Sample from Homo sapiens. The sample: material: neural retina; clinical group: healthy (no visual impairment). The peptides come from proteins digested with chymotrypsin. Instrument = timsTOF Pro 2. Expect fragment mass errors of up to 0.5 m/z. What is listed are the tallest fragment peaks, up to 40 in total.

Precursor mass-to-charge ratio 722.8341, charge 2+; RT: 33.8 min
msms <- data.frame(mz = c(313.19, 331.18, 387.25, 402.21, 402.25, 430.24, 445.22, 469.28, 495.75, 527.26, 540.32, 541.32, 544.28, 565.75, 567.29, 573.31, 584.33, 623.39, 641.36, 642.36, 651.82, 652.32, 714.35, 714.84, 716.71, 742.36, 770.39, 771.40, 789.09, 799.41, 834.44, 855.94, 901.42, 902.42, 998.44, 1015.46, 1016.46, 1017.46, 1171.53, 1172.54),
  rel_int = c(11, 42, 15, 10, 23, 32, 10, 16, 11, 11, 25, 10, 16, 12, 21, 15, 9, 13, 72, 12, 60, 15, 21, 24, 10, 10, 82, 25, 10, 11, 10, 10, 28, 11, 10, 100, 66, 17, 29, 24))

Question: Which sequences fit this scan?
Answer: AAMGVNMETARFF
Certainty: 99%

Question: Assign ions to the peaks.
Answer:
469.28 → y3
540.32 → y4
641.36 → y5
770.39 → y6
901.42 → y7
1015.46 → y8
1171.53 → y10
651.82 → y11++
331.18 → b4
430.24 → b5
544.28 → b6
623.39 → y5-H2O
998.44 → y8-NH3
527.26 → b6-NH3
402.25 → a5
313.19 → y2 or b4-H2O
541.32 → y4 13C
642.36 → y5 13C
771.40 → y6 13C
902.42 → y7 13C
1016.46 → y8 13C
1172.54 → y10 13C